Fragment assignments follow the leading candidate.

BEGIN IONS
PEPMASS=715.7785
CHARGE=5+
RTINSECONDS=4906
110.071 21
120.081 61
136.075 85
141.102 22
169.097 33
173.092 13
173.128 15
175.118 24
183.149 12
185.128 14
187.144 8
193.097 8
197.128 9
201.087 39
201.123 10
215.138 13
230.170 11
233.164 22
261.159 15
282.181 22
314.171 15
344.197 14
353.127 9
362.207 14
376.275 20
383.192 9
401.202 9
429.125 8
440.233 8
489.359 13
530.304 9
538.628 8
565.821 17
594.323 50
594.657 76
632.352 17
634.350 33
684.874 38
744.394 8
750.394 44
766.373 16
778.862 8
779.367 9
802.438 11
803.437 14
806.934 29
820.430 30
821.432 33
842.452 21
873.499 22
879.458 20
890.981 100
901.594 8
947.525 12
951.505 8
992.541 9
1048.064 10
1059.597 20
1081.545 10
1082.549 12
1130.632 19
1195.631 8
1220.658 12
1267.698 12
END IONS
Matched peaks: 110.071 (H immonium); 120.081 (F immonium); 136.075 (Y immonium); 141.102 (int PA-CO); 169.097 (int PA); 173.092 (int AE-CO); 173.128 (int SL-CO); 175.118 (y1); 185.128 (int LA); 187.144 (int TL-CO); 197.128 (int VP); 201.087 (int AE); 201.123 (int SL); 215.138 (int TL); 230.170 (whole tag); 233.164 (a2); 261.159 (b2); 282.181 (int LPA); 314.171 (int LAE); 344.197 (b3-H2O); 362.207 (b3); 401.202 (int LAES); 530.304 (y7 2+); 565.821 (y8 2+); 594.323 (y14 3+); 594.657 (y14 3+ isotope); 634.350 (y9 2+); 684.874 (y10 2+); 744.394 (b7-H2O); 750.394 (y11 2+); 806.934 (y12 2+); 842.452 (y13 2+); 873.499 (y5); 890.981 (y14 2+); 947.525 (y15 2+); 1059.597 (y7); 1130.632 (y8); 1267.698 (y9)
Peptide call: LFTLAESLGGYESLAELPAIMTHASVPEK(tmt)DR - good
Modified residues: a TMT 6/10/11-plex tag on K29
Chemical formula: C157[13C]4H257N38[15N]O50S
Calculated mass: 3573.8592 Da
Precursor error: -0.9 ppm
Protein: Cystathionine gamma-lyase (Cth, Q8VCN5)
Protein's organism: Mus musculus
Residues whose order the peaks leave open: L1-F2, L4-E16, S25-V26, P27-D30

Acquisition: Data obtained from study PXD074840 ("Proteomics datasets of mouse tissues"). In terms of species, the sample is from Mus musculus. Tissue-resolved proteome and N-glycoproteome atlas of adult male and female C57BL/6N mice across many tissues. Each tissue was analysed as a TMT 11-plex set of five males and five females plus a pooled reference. Sample details: strain: C57BL/6N; sex: male and female mixed in TMT set. Proteolytic enzyme: trypsin. For these measurements the instrument was Orbitrap Exploris 240 and fragmentation was done by HCD.